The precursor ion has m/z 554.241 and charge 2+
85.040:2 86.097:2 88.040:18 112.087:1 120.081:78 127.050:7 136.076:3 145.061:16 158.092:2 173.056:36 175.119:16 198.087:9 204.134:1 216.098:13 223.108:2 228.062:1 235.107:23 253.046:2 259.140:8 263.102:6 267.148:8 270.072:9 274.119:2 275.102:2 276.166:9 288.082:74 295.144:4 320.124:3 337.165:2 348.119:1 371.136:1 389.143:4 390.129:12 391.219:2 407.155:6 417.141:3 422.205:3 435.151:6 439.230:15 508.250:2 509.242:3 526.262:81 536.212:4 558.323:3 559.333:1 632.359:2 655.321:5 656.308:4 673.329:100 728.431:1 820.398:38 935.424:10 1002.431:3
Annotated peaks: 673.329 [y5], 526.262 [y4], 120.081 [immonium F], 288.082 [b3], 820.398 [y6], 173.056 [b2], 235.107 [internal-FS], 88.040 [a1], 175.119 [y1], 145.061 [a2], 439.230 [y3], 935.424 [y7], 270.072 [b3-H2O], 276.166 [y2], 259.140 [y2-NH3], 267.148 [internal-FF-CO], 263.102 [internal-DF], 435.151 [b4], 407.155 [a4], 655.321 [y5-H2O], 656.308 [y5-NH3], 295.144 [internal-FF], 422.205 [y3-NH3], 136.076 [immonium Y], 320.124 [internal-GDF], 417.141 [b4-H2O], 508.250 [y4-H2O], 158.092 [y1-NH3], 337.165 [y5²⁺], 112.087 [immonium R-NH3]
Top candidate: DGDFFSYTR
Match confidence: 99%
Next best: nothing close
Mods: none; Chemical formula: C50H66N12O17; Calculated mass: 1106.4669 Da; Matched intensity: 88%; Cleavages seen: 7 of 8; Species: Homo sapiens; Measured neutral mass: 1106.467 Da; Residues the ladder does not order: D1-G2

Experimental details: Sample: Homo sapiens. Sample details: run type: fraction series; strain: Hep3B; material: cells; health: hepatocellular carcinoma; method: Q Exactive, data-dependent LC-MS/MS; fraction: fraction 2. These are HCD spectra.